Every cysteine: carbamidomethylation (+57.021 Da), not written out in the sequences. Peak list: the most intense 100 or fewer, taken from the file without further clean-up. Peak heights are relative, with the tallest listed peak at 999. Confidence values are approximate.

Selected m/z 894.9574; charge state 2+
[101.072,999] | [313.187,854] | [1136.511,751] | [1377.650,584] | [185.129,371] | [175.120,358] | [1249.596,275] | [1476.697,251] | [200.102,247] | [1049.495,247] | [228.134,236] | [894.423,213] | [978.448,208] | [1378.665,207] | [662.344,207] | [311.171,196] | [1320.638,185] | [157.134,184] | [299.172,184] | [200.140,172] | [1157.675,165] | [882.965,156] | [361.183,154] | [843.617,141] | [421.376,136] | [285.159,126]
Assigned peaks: 175.120: y1 | 361.183: y3 | 662.344: y6 | 978.448: y9 | 1049.495: y10 | 1136.511: y11 | 1249.596: y12 | 1320.638: y13 | 1377.650: y14 | 185.129: b2 | 313.187: b3 | 157.134: a2 | 200.102: int. AQ | 200.140: int. QV-CO | 228.134: int. QV | 299.172: int. AQV | 101.072: immonium Q | 1378.665: y14 isotope
Candidate: IAQVGAISANSDTSIGER
Confidence: 99%
Other contenders: none in contention
PTMs: none | Calculated monoisotopic mass: 1787.9014 Da | Mass error: -0.6 ppm | Explained intensity: 82% | Bond coverage: 11 of 17 | Protein: Chaperonin GroEL (groEL, Q0KDR7) | Location: 144-161 | Taxon: Cupriavidus necator | Termini: one end was not made by the enzyme | Stretches of unproven order: I1-A2, N10-D12, T13-I15, G16-E17

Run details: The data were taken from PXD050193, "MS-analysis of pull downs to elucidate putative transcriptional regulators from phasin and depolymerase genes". The sample was taken from Cupriavidus necator H16. Sample details: strain: Re2058/pCB113 (derived from H16); material: promoter pull-down eluate from crude protein extract; medium: mineral salts medium with canola oil and urea; treatment: promoter DNA pull-down. enzyme=trypsin. Instrument for these spectra: Q Exactive HF. Fragment m/z values are singly charged equivalents where a charge could be assigned, and as recorded otherwise.